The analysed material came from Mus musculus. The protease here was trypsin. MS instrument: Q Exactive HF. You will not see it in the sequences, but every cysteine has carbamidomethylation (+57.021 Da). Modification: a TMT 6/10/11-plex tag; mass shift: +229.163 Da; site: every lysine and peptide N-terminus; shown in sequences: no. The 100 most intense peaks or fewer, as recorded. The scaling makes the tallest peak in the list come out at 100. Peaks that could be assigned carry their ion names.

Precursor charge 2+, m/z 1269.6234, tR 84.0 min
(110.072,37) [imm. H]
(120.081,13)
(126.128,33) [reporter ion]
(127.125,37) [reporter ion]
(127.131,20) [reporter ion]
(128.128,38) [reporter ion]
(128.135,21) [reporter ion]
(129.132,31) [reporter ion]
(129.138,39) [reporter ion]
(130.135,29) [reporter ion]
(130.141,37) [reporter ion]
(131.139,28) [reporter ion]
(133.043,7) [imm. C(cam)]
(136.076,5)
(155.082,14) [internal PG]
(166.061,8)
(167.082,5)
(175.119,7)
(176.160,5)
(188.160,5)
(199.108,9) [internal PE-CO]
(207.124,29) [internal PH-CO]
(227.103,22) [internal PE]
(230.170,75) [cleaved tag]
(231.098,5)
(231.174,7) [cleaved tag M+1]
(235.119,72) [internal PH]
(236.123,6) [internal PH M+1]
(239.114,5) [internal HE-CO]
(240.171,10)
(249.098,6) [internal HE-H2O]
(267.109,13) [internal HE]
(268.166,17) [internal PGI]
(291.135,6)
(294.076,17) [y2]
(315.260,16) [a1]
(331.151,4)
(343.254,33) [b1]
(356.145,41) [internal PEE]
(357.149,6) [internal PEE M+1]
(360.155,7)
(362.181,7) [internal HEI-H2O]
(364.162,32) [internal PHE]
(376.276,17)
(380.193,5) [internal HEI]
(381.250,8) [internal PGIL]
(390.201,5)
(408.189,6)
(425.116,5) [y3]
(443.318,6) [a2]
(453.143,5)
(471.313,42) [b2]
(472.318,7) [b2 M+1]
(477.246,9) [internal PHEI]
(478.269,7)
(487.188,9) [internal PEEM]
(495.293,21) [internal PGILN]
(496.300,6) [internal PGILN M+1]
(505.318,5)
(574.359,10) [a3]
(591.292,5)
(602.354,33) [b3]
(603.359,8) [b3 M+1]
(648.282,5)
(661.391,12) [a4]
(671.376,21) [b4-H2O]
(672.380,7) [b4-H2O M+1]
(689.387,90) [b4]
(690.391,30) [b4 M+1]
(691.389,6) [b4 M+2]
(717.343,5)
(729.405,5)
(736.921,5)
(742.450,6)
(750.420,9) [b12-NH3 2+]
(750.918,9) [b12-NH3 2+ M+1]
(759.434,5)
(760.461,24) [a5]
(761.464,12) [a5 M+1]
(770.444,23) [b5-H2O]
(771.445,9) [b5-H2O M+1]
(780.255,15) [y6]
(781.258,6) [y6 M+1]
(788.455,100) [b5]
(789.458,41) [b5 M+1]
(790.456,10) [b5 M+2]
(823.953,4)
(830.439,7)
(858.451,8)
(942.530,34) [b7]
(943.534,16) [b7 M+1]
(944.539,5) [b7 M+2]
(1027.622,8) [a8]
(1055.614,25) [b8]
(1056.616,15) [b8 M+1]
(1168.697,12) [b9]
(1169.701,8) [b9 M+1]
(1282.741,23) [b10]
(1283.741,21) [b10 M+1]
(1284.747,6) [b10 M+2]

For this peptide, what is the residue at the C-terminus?
D (aspartate).

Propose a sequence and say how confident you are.
1. LQMSVPGILNPHEIPEEMCD	0.99